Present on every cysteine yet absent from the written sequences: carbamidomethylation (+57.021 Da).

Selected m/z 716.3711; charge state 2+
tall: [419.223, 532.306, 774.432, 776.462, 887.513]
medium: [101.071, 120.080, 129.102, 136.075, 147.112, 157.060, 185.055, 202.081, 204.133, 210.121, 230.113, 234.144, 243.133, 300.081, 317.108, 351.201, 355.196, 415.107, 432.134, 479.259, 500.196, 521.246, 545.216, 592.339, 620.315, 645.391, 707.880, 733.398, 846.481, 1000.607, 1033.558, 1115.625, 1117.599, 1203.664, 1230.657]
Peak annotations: y8 = 887.513, y7 = 774.432, y4 = 419.223, y5 = 532.306, y6 = 645.391, b2 = 202.081, b4 = 432.134, y1 = 147.112, y1-18 = 129.102, imm. Q = 101.071, y11 = 1230.657, y2 = 234.144, b4-17 = 415.107, y10 = 1115.625, y9 = 1000.607, b3 = 317.108, b3-17 = 300.081, b5 = 545.216, b2-17 = 185.055, int LE = 243.133
Suggested sequence: SNDDLLEILGQSK (99%)
Mods: none | Formula: C60H102N16O24 | Calculated mass: 1430.7253 Da | Precursor error: +1.6 ppm | Bond coverage: 10 of 12 | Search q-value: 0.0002 | Protein match: Dynein heavy chain 2, axonemal-like (LOC116301988, A0A6P8IJY6) | Observed mass: 1430.728 Da | Order taken from the database: S1-N2, G10-Q11

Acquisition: The sample under study is from Actinia fragacea. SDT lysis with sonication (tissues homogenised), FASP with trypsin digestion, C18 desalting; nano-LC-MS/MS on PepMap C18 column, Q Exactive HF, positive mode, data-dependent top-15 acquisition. Sample conditions: extract: SDT buffer protein extract, trypsin digest. Enzyme used for proteolysis: trypsin. Recorded on Q Exactive HF.